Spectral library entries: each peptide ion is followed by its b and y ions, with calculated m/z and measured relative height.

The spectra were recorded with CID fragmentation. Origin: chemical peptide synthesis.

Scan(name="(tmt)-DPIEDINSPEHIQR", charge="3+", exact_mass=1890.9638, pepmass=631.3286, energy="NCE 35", peak_list=[(277.16, 8, "y4++"), (303.18, 12, "y2"), (341.69, 1, "y5++"), (345.20, 14, "b1"), (390.21, 35, "y6++"), (416.26, 18, "y3"), (433.73, 20, "y7++"), (442.25, 5, "b2"), (490.75, 11, "y8++"), (547.29, 37, "y9++"), (553.32, 23, "y4"), (555.33, 29, "b3"), (604.80, 16, "y10++"), (669.33, 4, "y11++"), (682.36, 10, "y5"), (684.38, 28, "b4"), (725.87, 6, "y12++"), (738.86, 21, "b11++"), (774.39, 15, "y13++"), (779.42, 87, "y6"), (795.40, 15, "b12++"), (799.40, 100, "b5"), (859.43, 23, "b13++"), (866.45, 29, "y7"), (912.49, 27, "b6"), (980.49, 26, "y8"), (1026.53, 11, "b7"), (1093.57, 1, "y9"), (1113.56, 8, "b8"), (1208.60, 1, "y10"), (1339.66, 2, "b10")])

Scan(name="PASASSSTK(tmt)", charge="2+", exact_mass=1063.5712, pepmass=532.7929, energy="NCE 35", peak_list=[(169.10, 2, "b2"), (256.13, 29, "b3"), (326.20, 2, "y4++"), (327.17, 39, "b4"), (369.71, 6, "y5++"), (376.28, 55, "y1"), (405.23, 4, "y6++"), (414.20, 25, "b5"), (448.75, 6, "y7++"), (477.32, 59, "y2"), (484.27, 21, "y8++"), (501.23, 30, "b6"), (564.36, 63, "y3"), (588.26, 9, "b7"), (651.39, 77, "y4"), (689.31, 8, "b8"), (738.42, 100, "y5"), (809.46, 32, "y6"), (967.53, 1, "y8")])

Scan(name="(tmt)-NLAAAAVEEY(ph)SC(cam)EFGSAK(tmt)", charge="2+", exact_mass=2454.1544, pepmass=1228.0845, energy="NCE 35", peak_list=[(344.21, 6, "b1"), (376.28, 44, "y1"), (447.31, 12, "y2"), (457.30, 34, "b2"), (528.33, 61, "b3"), (534.34, 10, "y3"), (591.37, 33, "y4"), (599.37, 63, "b4"), (670.41, 85, "b5"), (679.29, 3, "y9++"), (738.43, 46, "y5"), (741.45, 100, "b6"), (743.81, 6, "y10++"), (808.33, 7, "y11++"), (840.51, 89, "b7"), (857.87, 10, "y12++"), (867.48, 25, "y6"), (893.38, 9, "y13++"), (928.90, 9, "y14++"), (964.42, 8, "y15++"), (969.56, 79, "b8"), (999.94, 15, "y16++"), (1027.51, 30, "y7"), (1056.48, 16, "y17++"), (1098.60, 68, "b9"), (1114.54, 59, "y8"), (1341.63, 27, "b10"), (1357.57, 38, "y9"), (1428.66, 8, "b11"), (1486.61, 19, "y10"), (1588.69, 8, "b12"), (1615.65, 10, "y11"), (1714.72, 42, "y12"), (1717.73, 22, "b13"), (1785.76, 49, "y13"), (1856.80, 34, "y14"), (1864.80, 19, "b14"), (1921.82, 9, "b15"), (1927.83, 29, "y15"), (1998.87, 23, "y16")])

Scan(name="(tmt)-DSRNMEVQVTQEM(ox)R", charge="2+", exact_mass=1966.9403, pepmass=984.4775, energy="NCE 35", peak_list=[(345.20, 2, "b1"), (588.33, 2, "b3"), (779.37, 1, "y6"), (812.38, 100, "y13++"), (823.90, 2, "b12++"), (897.42, 2, "b13++"), (907.43, 4, "y7"), (962.46, 11, "b6"), (1006.50, 4, "y8"), (1061.52, 1, "b7"), (1288.65, 1, "b9"), (1646.80, 6, "b12")])

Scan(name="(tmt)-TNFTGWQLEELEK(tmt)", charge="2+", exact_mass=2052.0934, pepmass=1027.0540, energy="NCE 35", peak_list=[(331.22, 11, "b1"), (376.28, 69, "y1"), (445.26, 31, "b2"), (505.32, 49, "y2"), (592.33, 50, "b3"), (618.40, 77, "y3"), (693.38, 55, "b4"), (731.39, 1, "y10++"), (747.45, 86, "y4"), (750.40, 61, "b5"), (876.49, 74, "y5"), (936.48, 72, "b6"), (989.57, 98, "y6"), (1064.54, 100, "b7"), (1117.63, 52, "y7"), (1177.62, 55, "b8"), (1303.71, 44, "y8"), (1306.66, 79, "b9"), (1360.73, 98, "y9"), (1435.71, 67, "b10"), (1461.78, 66, "y10"), (1548.79, 36, "b11"), (1608.85, 25, "y11"), (1677.83, 61, "b12"), (1722.89, 26, "y12")])

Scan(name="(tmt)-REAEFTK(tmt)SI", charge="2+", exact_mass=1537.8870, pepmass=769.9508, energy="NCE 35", peak_list=[(358.20, 1, "b4++"), (386.27, 32, "b1"), (482.26, 1, "b6++"), (515.31, 16, "b2"), (576.39, 25, "y3"), (577.32, 10, "y8++"), (586.35, 16, "b3"), (660.89, 100, "b7++"), (677.44, 25, "y4"), (704.40, 90, "b8++"), (715.39, 86, "b4"), (824.51, 95, "y5"), (862.46, 10, "b5"), (953.55, 13, "y6"), (963.51, 11, "b6"), (1024.59, 42, "y7"), (1153.63, 58, "y8"), (1320.77, 3, "b7")])

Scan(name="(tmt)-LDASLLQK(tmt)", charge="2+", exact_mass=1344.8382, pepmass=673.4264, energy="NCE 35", peak_list=[(343.25, 18, "b1"), (376.28, 25, "y1"), (458.28, 100, "b2"), (502.30, 2, "y7++"), (504.33, 27, "y2"), (529.32, 20, "b3"), (616.35, 47, "b4"), (617.42, 49, "y3"), (729.43, 28, "b5"), (730.50, 25, "y4"), (817.53, 27, "y5"), (842.52, 27, "b6"), (888.57, 84, "y6"), (970.58, 19, "b7"), (1003.60, 36, "y7")])

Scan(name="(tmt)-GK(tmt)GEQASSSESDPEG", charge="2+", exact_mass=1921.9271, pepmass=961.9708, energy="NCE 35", peak_list=[(602.34, 3, "b8++"), (701.47, 2, "b3"), (710.38, 6, "b10++"), (753.89, 3, "b11++"), (811.41, 100, "b12++"), (830.51, 2, "b4"), (859.93, 2, "b13++"), (924.45, 7, "b14++"), (1029.61, 2, "b6"), (1621.81, 2, "b12")])